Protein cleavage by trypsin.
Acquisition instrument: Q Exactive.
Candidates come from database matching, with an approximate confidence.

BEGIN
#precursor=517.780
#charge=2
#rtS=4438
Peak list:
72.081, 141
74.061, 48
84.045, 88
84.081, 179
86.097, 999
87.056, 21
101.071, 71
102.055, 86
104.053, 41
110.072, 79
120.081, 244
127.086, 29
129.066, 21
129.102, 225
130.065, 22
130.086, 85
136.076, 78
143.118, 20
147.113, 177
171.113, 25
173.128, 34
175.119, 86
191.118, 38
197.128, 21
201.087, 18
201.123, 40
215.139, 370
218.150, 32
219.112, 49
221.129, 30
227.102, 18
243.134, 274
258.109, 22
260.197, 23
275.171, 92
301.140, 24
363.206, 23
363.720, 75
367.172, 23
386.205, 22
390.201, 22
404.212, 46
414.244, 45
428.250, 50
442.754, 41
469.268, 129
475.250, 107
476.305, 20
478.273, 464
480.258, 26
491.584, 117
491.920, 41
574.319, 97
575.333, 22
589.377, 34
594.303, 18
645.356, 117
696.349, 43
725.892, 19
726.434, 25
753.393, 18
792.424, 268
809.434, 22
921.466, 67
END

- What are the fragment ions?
  147.113 = y1 +K | 218.150 = y2 +A | 275.171 = y3 +G | 404.212 = y4 +E | 475.250 = y5 +A | 574.319 = y6 +V | 645.356 = y7 +A | 792.424 = y8 +F | 921.466 = y9 +E | 243.134 = b2 +IE | 390.201 = b3 +F | 129.102 = y1-18 | 130.086 = y1-17 | 201.123 = y2-17 | 386.205 = y4-18 | 215.139 = a2 | 101.071 = int GA-28 | 129.066 = int GA | 143.118 = int AV-28 | 171.113 = int AV | 191.118 = int FA-28 | 201.087 = int AE | 219.112 = int FA | 258.109 = int AEG | 72.081 = Imm-V | 84.045 = Imm-E-18 | 84.081 = Imm-K-17 | 86.097 = Imm-L/I | 102.055 = Imm-E | 120.081 = Imm-F

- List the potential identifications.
  IEFAVAEGAK (0.99)

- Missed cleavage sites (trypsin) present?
  None present.

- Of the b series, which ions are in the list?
  b2 and b3.